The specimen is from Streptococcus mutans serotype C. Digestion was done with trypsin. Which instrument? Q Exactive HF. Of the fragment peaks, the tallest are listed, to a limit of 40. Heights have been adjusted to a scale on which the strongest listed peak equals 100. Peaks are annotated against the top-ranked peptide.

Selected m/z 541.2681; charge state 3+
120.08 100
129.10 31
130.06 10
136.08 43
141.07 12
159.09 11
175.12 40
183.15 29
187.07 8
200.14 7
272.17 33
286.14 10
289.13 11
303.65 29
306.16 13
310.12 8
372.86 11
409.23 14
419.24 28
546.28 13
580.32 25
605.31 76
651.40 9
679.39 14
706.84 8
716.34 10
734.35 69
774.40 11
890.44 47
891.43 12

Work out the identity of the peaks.
120.08	immonium F
175.12	y1
187.07	b2
286.14	internal-DIG
289.13	y2-NH3
306.16	y2
419.24	y3
605.31	y5
716.34	y6-H2O
734.35	y6
890.44	y8

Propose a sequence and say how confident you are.
ADIGDFLGVEGEIMR
Estimated confidence: 99%

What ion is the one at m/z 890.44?
It is y8 at m/z 890.44: the last 8 residues (GVEGEIMR), charge 1+.

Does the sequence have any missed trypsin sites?
None were missed.

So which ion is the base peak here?
m/z 120.08 is identified as immonium F, representing the immonium ion of phenylalanine.